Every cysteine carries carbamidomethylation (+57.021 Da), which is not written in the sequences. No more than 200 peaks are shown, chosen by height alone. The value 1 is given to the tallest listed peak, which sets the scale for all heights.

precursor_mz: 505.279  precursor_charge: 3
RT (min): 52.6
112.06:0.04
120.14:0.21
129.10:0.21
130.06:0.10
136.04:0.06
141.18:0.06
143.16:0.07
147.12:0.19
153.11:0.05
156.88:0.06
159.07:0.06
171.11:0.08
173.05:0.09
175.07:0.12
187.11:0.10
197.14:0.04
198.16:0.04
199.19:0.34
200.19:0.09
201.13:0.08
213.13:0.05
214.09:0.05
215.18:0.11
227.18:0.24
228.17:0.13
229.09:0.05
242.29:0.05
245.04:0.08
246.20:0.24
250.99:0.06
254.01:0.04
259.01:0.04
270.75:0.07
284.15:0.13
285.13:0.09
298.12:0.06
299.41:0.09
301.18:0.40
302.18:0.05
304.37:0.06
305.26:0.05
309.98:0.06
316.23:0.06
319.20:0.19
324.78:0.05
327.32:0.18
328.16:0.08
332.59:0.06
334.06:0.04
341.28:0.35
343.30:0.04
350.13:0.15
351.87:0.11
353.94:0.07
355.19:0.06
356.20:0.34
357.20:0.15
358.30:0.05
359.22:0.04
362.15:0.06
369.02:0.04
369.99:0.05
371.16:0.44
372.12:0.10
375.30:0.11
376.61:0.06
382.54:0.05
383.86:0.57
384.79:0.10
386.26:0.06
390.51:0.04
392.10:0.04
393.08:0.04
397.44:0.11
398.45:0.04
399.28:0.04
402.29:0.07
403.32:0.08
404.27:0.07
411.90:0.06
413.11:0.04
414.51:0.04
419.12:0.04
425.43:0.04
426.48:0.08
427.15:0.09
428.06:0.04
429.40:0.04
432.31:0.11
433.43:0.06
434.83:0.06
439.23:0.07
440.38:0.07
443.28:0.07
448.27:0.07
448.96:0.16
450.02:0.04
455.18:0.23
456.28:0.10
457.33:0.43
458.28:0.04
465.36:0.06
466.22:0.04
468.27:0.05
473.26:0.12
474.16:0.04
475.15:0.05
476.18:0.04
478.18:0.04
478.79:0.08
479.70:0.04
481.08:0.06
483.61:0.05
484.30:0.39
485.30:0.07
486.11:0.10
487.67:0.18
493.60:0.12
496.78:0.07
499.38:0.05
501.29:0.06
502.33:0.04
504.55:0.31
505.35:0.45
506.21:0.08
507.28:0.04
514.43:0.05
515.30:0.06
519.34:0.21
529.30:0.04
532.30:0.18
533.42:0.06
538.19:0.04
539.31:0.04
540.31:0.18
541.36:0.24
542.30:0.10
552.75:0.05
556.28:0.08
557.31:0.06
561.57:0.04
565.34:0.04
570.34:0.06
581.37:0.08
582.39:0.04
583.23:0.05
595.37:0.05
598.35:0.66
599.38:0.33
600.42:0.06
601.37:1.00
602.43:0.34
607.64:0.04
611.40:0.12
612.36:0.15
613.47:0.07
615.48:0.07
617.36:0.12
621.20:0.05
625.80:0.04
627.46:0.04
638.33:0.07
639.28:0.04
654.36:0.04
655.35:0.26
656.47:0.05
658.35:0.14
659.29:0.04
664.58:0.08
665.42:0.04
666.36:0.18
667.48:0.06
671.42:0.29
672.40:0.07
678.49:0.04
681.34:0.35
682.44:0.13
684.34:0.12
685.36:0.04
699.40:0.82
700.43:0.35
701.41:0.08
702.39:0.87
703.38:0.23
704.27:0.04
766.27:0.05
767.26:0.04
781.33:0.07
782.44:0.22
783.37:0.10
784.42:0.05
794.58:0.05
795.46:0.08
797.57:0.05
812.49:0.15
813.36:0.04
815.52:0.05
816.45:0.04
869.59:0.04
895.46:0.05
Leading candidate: RVDLNTLTPEEVK
Assignment confidence: 99%
Elemental formula: C65H112N18O23
Share of listed intensity explained: 35%
Bonds covered: 9 of 12
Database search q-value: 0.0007
Residues whose order the peaks leave open: R1-D3, P9-E10
Peak annotations:
- y1, 147.12
- y2, 246.20
- y3, 375.30
- y5, 601.37
- y5++, 301.18
- y6, 702.39
- y6++, 351.87
- y7, 815.52
- b3, 371.16
- b4, 484.30
- b5, 598.35
- b6, 699.40
- b6++, 350.13
- b7, 812.49
- b8++, 457.33
- b6-H2O++, 341.28
- a1 or y1-H2O, 129.10
- b12++ or y6-H2O, 684.34
- b3 13C, 372.12
- b4 13C, 485.30
- b5 13C, 599.38
- y5 13C, 602.43
- b6 13C, 700.43
- y6 13C, 703.38
- b7 13C, 813.36

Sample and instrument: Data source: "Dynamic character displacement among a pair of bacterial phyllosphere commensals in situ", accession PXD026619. Species listed for the study: Rhizobium sp. Leaf68 and Sphingomonas sp. Leaf257. Cell pellets lysed in urea with sonication, reduced, alkylated, trypsin digested, C18 desalted; analysed by nanoUPLC on Orbitrap Fusion Tribrid, 3% ACN/0.1% FA resolubilization. Protease: trypsin. Recorded with HCD fragmentation (instrument: Orbitrap Fusion). Expect fragment mass errors of up to 0.5 m/z.